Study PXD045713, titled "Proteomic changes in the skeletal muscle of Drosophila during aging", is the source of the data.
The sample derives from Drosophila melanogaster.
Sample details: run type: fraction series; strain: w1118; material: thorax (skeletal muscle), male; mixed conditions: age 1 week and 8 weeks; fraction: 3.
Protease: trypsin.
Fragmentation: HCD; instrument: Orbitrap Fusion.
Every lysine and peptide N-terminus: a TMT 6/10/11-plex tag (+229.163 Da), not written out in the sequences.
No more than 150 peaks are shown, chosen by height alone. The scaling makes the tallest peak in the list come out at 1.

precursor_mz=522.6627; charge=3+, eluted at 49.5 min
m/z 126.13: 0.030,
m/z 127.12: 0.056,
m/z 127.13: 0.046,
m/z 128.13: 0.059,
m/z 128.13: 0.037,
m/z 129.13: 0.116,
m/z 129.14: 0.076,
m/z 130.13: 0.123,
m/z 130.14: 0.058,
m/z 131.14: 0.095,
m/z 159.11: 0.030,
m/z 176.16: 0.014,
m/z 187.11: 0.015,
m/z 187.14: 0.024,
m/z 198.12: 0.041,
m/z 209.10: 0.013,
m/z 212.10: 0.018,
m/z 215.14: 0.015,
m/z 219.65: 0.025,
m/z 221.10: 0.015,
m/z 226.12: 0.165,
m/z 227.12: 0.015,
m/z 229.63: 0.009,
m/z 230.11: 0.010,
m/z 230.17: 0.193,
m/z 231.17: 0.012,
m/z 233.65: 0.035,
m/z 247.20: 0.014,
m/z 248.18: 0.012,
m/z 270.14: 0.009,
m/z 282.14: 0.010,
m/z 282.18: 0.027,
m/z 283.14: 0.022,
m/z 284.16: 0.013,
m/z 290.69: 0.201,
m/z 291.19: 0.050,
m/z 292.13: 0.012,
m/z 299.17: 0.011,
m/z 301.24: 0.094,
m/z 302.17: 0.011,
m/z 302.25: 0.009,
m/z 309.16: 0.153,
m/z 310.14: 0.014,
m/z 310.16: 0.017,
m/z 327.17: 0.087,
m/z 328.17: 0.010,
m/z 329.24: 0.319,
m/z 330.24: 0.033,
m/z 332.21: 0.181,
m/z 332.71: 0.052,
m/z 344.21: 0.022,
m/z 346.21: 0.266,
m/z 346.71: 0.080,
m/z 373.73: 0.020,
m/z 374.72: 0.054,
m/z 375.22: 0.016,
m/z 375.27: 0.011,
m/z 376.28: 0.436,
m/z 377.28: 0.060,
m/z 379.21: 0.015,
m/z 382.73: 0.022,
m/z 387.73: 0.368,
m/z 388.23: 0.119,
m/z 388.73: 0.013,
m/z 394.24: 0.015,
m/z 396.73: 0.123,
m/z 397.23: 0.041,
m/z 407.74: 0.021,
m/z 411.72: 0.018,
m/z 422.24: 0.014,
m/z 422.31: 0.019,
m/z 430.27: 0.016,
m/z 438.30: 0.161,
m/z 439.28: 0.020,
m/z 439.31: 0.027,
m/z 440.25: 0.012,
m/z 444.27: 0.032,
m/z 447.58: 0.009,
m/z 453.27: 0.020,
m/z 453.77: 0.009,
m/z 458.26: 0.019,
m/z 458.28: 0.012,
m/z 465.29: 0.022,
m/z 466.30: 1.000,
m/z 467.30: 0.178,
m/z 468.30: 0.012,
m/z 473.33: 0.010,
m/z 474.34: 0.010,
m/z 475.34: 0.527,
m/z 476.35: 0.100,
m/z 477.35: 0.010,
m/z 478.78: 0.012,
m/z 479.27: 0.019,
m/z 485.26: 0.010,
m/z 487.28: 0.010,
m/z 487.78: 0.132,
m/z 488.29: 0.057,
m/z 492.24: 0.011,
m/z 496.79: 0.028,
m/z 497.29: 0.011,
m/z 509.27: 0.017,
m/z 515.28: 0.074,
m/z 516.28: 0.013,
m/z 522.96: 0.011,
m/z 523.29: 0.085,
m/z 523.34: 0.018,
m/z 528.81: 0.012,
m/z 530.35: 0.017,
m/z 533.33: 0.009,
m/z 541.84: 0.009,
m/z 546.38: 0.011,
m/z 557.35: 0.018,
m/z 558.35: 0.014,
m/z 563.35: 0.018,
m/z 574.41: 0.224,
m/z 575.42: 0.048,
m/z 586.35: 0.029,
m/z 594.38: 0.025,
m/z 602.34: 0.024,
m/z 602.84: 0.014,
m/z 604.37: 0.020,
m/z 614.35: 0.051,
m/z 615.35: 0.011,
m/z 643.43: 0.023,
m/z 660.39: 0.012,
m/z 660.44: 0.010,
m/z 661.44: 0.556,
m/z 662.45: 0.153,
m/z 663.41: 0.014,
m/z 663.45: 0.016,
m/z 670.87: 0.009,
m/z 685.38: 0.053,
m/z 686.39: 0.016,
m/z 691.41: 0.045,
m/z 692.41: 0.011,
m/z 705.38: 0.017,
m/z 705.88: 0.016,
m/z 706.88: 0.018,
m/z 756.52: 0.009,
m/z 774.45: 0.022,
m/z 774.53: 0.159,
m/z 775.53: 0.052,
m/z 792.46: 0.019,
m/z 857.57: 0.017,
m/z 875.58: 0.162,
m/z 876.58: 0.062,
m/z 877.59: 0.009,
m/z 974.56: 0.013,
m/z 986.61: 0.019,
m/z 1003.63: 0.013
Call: VHPQTLSVVK
How sure: 0.99
Could also be: n/a
Modifications: only the fixed ones | Mass error: -2.8 ppm | Intensity explained: 81% | Cleavages seen: 9 of 9 | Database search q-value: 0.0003 | Protein match: Glycine cleavage system P protein (Gldc, Q9VH09) | Protein's organism: Drosophila melanogaster | Precursor neutral mass: 1564.966 Da
Annotated peaks: reporter ion at 126.13, reporter ion at 127.12, reporter ion at 127.13, reporter ion at 128.13, reporter ion at 128.13, reporter ion at 129.13, reporter ion at 129.14, reporter ion at 130.13, reporter ion at 130.14, reporter ion at 131.14, int. SV-CO at 159.11, int. SV at 187.11, int. TL-CO at 187.14, int. PQ-CO at 198.12, int. QT-H2O at 212.10, int. TL at 215.14, int. PQ at 226.12, int. PQ M+1 at 227.12, int. QT at 230.11, cleaved tag at 230.17, cleaved tag M+1 at 231.17, b2²⁺ at 233.65, b3²⁺ at 282.18, int. TLS-H2O at 284.16, a1 at 301.24, int. TLS at 302.17, a1 M+1 at 302.25, int. PQT-H2O at 309.16, int. PQT-H2O M+1 at 310.16, int. PQT at 327.17, int. PQT M+1 at 328.17, b1 at 329.24, b1 M+1 at 330.24, b4²⁺ at 346.21, b4²⁺ M+1 at 346.71, y1 at 376.28, y1 M+1 at 377.28, b5-H2O²⁺ at 387.73, b5-H2O²⁺ M+1 at 388.23, b5-H2O²⁺ M+2 at 388.73, b5²⁺ at 396.73, b5²⁺ M+1 at 397.23, a2 at 438.30, a2 M+1 at 439.31, int. PQTL at 440.25, b6-H2O²⁺ at 444.27, b6²⁺ at 453.27, b6²⁺ M+1 at 453.77, b2 at 466.30, b2 M+1 at 467.30, b2 M+2 at 468.30, y2 at 475.34, y2 M+1 at 476.35, y2 M+2 at 477.35, b7-H2O²⁺ at 487.78, b7-H2O²⁺ M+1 at 488.29, b7²⁺ at 496.79, b7²⁺ M+1 at 497.29, y8-H2O²⁺ at 541.84, b3 at 563.35, y3 at 574.41, y3 M+1 at 575.42, y4-H2O at 643.43, y4 at 661.44, y4 M+1 at 662.45, a4 at 663.41, y4 M+2 at 663.45, b4 at 691.41, b4 M+1 at 692.41, y5-H2O at 756.52, b5-H2O at 774.45, y5 at 774.53, y5 M+1 at 775.53, b5 at 792.46, y6-H2O at 857.57, y6 at 875.58, y6 M+1 at 876.58, y6 M+2 at 877.59, b7-H2O at 974.56, y7-NH3 at 986.61, y7 at 1003.63